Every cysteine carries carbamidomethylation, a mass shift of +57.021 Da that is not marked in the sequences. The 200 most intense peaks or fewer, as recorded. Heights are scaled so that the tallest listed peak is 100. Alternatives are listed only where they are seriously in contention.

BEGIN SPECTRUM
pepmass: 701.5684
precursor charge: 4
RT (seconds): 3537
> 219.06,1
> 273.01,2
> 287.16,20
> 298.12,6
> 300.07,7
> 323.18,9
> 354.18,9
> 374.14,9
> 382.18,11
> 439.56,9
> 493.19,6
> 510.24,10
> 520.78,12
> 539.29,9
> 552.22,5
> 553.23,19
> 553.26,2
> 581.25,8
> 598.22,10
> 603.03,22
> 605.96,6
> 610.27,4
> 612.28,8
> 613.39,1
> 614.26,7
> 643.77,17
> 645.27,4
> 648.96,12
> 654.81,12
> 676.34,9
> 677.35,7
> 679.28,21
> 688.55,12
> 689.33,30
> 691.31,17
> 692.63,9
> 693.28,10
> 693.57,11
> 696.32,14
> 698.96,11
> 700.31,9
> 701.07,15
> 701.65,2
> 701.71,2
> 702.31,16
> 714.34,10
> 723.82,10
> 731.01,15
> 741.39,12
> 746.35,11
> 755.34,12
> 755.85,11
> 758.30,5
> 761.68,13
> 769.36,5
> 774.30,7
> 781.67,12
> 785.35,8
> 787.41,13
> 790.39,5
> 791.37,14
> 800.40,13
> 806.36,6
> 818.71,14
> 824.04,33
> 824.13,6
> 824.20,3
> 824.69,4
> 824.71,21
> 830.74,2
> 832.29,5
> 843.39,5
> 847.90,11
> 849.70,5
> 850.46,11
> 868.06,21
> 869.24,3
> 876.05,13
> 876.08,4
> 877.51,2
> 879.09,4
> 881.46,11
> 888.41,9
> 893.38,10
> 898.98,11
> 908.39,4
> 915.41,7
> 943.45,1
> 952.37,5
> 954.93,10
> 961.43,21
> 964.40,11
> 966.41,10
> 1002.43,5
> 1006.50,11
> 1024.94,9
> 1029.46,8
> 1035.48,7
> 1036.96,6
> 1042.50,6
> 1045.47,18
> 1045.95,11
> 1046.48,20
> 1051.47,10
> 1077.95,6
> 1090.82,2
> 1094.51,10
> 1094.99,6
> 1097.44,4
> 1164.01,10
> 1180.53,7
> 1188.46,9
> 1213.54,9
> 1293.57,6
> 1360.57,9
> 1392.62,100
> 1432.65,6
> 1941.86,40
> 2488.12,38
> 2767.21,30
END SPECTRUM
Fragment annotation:
539.29  y4
676.34  y5 +H
790.39  y6 +N
520.78  y8++ +LH
689.33  y11++ +HEA
847.90  y14++ +SVM
1941.86  y16 +SC
1094.51  y18++ +VF
1180.53  y20++ +GN[+0.9840]
2488.12  y21 +Q
755.34  b19+++
746.35  y12-NH3++
298.12  b2-NH3
598.22  b5-NH3
696.32  b6-H2O
843.39  b7-H2O
Potential peptides:
#1 WQQGN[+0.9840]VFSCSVMHEALHNHYTQK picked at isotope +1 [medium, 75%]

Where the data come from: Cleaved with trypsin. MS used: Q Exactive.